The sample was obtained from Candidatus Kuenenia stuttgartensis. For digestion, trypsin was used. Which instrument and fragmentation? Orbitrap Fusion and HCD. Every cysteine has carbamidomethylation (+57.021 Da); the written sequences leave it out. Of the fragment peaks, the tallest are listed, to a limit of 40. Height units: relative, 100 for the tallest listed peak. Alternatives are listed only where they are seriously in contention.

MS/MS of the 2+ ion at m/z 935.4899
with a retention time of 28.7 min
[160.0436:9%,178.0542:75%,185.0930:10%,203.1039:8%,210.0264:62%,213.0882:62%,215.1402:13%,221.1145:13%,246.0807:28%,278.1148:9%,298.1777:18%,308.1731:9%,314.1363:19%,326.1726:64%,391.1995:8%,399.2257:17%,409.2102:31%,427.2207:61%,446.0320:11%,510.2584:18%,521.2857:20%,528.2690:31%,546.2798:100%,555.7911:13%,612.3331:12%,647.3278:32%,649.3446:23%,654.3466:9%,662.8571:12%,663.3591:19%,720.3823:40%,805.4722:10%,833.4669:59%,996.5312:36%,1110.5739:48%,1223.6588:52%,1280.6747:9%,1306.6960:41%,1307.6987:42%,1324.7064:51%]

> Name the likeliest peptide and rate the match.
* VAHGGVQALYNITPDLTT 0.99

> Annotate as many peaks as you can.
221.11: y2 +TT
546.28: y5 +PDL
647.33: y6 +T
308.17: b3 +VAH
521.29: b6 +GGV
649.34: b7 +Q
720.38: b8 +A
833.47: b9 +L
996.53: b10 +Y
1110.57: b11 +N
555.79: b11²⁺
1223.66: b12 +I
612.33: b12²⁺
1324.71: b13 +T
662.86: b13²⁺
203.10: y2-H2O
528.27: y5-H2O
1306.70: b13-H2O
654.35: b13-NH3²⁺
805.47: a9
185.09: int(PD-CO)
213.09: int(PD)
215.14: int(IT)
278.11: int(YN)
314.14: int(TPD)
326.17: int(PDL)
391.20: int(LYN)
427.22: int(ITPD)
663.36: b13²⁺ isotope
1307.70: b13-H2O isotope